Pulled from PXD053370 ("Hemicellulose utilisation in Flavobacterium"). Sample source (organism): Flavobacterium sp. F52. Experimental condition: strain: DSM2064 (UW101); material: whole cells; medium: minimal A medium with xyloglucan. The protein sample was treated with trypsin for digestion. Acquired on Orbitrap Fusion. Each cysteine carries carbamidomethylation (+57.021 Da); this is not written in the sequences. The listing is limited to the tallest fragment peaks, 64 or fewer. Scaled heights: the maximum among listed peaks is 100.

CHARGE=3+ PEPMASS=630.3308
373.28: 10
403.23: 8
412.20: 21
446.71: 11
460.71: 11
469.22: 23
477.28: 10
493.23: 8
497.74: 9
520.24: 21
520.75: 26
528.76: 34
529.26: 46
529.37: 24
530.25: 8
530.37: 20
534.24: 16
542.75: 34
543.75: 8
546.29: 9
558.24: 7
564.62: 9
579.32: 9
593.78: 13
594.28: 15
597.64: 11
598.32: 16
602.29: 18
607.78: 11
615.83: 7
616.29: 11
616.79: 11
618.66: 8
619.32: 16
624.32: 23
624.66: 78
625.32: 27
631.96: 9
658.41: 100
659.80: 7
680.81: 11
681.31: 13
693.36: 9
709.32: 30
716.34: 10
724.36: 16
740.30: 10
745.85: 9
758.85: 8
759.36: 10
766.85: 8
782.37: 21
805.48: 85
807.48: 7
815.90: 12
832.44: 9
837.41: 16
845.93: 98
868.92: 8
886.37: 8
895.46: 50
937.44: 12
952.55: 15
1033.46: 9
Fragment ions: y3 (373.28); b7(2+) (412.20); b8-NH3(2+) (460.71); b8(2+) (469.22); y5 (529.37); b9-NH3(2+) (534.24); b9(2+) (542.75); b5 (579.32); b10-NH3(2+) (607.78); b10(2+) (616.29); b10(2+) M+1 (616.79); precursor-H2O(3+) (624.32); precursor-NH3(3+) (624.66); y6 (658.41); b11(2+) (680.81); b12(2+) (709.32); y12(2+) (724.36); b13(2+) (758.85); b13(2+) M+1 (759.36); y7 (805.48); y14-NH3(2+) (837.41); y14(2+) (845.93); y15(2+) (895.46); b8 (937.44); y8 (952.55)
Assignment: VVKDHEDNFFEGVLIK
Confidence in the match: 99%
Modified residues: none
Intensity explained: 59%
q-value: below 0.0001
Residues the ladder does not order: K3-D4, E6-D7, L14-K16